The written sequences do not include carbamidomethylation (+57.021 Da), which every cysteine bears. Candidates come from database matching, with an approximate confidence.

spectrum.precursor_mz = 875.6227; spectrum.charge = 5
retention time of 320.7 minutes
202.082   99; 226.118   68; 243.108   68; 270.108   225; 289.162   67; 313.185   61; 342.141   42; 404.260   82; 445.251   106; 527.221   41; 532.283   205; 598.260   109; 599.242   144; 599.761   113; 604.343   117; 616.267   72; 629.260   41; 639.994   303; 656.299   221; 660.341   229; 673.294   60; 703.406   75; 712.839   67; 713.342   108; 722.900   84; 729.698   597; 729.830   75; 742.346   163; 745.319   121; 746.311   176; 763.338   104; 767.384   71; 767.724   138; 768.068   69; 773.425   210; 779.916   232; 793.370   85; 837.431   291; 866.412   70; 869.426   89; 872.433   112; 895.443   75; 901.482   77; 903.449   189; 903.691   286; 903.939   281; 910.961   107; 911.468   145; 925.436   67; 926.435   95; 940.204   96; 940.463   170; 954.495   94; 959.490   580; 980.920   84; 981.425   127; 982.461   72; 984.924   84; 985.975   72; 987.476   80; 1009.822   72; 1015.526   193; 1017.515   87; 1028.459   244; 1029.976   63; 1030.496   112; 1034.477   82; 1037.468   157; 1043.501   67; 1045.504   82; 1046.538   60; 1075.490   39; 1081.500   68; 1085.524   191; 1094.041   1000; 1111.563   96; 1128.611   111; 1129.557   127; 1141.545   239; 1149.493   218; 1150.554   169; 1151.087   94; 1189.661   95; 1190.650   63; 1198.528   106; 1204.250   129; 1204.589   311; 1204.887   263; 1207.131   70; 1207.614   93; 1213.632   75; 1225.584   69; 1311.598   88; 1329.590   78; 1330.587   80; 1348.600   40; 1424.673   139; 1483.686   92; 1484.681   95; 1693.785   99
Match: SNTGGQAFPQCVFDHWQILPGDPFDNSSRPSQVVAETRK isolated at M+1, 85%
Intensity explained: 47%
Protein match: Elongation factor 2 (EEF2, P13639)
Position in protein: 802-840
Measured neutral mass: 4373.077 Da (M+1 peak)
Annotation:
202.082: b_2
243.108: int. GGQ
270.108: int. PGD
342.141: b_4-H2O
404.260: y_3
527.221: b_6-H2O
598.260: b_7-H2O
599.242: b_7-NH3
604.343: y_5
616.267: b_7
639.994: y_17 3+
703.406: y_6
722.900: y_13 2+
729.698: y_20 3+
745.319: b_8-H2O
746.311: b_8-NH3
763.338: b_8
767.384: y_21 3+
767.724: y_21 3+ 13C
779.916: y_14 2+
837.431: y_15 2+
910.961: y_16 2+
911.468: y_16 2+ 13C
959.490: y_17 2+
980.920: b_17 2+
981.425: b_17 2+ 13C
1028.459: b_18-H2O 2+
1037.468: b_18 2+
1045.504: y_19 2+
1085.524: y_20-NH3 2+
1094.041: y_20 2+
1204.250: y_31 3+
1204.589: y_31 3+ 13C
1207.131: y_22 2+

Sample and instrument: The biological material was derived from Homo sapiens. Sample details: material: cell lysate tryptic digest; method: 1D RP UHPLC-MS/MS, 480 min gradient. Proteolysis: trypsin. Tandem mass spectra were obtained by HCD.